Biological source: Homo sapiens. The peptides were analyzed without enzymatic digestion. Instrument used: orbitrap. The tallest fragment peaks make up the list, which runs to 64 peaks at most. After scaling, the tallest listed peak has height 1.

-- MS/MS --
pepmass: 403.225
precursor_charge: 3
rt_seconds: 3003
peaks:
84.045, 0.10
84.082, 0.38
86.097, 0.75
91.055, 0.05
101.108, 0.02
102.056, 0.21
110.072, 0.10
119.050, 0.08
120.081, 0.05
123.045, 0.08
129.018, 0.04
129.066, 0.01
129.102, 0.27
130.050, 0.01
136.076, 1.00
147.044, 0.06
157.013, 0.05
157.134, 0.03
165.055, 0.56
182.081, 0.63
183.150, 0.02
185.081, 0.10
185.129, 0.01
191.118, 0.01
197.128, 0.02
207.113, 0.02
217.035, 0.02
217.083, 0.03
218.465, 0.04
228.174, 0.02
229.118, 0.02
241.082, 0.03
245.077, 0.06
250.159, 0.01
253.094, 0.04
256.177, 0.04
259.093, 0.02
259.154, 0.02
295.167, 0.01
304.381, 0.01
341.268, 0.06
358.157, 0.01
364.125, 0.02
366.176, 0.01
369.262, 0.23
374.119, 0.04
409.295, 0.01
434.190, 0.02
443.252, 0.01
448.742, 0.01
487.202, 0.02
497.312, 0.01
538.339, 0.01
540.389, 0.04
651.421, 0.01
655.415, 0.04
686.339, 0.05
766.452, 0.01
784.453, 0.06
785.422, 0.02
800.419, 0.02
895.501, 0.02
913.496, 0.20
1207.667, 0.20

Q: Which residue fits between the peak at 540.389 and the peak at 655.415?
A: Observed difference: 115.026. Matching residue: aspartate (D). Residue mass: 115.027.

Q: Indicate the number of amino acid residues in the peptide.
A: Residues: 10.

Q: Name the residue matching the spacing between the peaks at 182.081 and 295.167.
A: Gap 113.086: leucine or isoleucine (L/I), residue mass 113.084.

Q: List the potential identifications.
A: KVKALDEELY
Conf.: very high

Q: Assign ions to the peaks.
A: y1+ (182.081), y2+ (295.167), b2+ (228.174), b5+ (540.389), b6+ (655.415), b7+ (784.453), b8+ (913.496), b4-H2O+ (409.295), b7-H2O+ (766.452), b8-H2O+ (895.501), b8-NH3++ (448.742), a1+ (101.108), p+ (1207.667), AL-CO internal (157.134), AL internal (185.129), DE-CO internal (217.083), LD internal (229.118), EE-H2O internal (241.082), DE internal (245.077), EE internal (259.093), DEE internal (374.119), LDEE internal (487.202), E-H2O immonium (84.045), K-NH3 immonium (84.082), L/I immonium (86.097), E immonium (102.056), Y immonium (136.076)

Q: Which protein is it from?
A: Glutamine--fructose-6-phosphate aminotransferase [isomerizing] 2 (GFPT2, O94808), residues 62 to 71.

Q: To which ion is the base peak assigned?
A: Ion: Y immonium. m/z: 136.076. Corresponds to the immonium ion of tyrosine.